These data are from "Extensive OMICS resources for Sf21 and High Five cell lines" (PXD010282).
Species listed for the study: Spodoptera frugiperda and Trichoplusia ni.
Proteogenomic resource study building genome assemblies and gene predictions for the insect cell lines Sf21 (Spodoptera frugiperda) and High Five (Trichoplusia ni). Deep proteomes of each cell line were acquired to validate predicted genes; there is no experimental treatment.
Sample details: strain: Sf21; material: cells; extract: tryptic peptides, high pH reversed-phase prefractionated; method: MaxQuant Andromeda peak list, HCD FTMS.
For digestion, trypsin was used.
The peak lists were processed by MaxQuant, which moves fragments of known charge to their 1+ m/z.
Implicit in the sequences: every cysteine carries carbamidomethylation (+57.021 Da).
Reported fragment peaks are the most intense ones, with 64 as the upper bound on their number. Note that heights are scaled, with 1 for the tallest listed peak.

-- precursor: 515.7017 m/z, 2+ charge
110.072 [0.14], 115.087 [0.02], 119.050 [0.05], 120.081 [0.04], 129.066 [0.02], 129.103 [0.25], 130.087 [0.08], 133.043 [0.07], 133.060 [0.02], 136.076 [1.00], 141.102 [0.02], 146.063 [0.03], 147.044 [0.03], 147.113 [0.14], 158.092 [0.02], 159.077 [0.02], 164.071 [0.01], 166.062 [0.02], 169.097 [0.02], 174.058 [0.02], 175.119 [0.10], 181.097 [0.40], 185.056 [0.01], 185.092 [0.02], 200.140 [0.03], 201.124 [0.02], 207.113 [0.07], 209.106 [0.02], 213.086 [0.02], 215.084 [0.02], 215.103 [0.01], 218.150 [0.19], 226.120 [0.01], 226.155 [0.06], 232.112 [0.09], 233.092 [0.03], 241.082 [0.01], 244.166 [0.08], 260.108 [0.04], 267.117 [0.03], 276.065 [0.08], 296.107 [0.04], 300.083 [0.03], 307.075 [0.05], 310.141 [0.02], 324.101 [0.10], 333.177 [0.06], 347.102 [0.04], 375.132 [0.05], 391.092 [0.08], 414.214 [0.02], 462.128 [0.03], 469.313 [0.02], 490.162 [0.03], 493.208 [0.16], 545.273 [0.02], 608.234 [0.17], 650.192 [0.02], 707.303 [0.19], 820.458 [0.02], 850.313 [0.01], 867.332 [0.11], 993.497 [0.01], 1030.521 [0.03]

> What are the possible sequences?
YCVDCDAK - 99%

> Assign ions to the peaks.
147.113 y1, 218.150 y2, 333.177 y3, 493.208 y4, 608.234 y5, 707.303 y6, 867.332 y7, 324.101 b2, 129.103 y1-H2O, 130.087 y1-NH3, 200.140 y2-H2O, 201.124 y2-NH3, 850.313 y7-NH3, 296.107 a2, 215.103 int. VD, 232.112 int. CV-CO, 260.108 int. CV, 276.065 int. DC, 347.102 int. CDA, 375.132 int. CVD, 391.092 int. DCD, 462.128 int. DCDA, 490.162 int. VDCD, 133.043 imm. C(cam), 136.076 imm. Y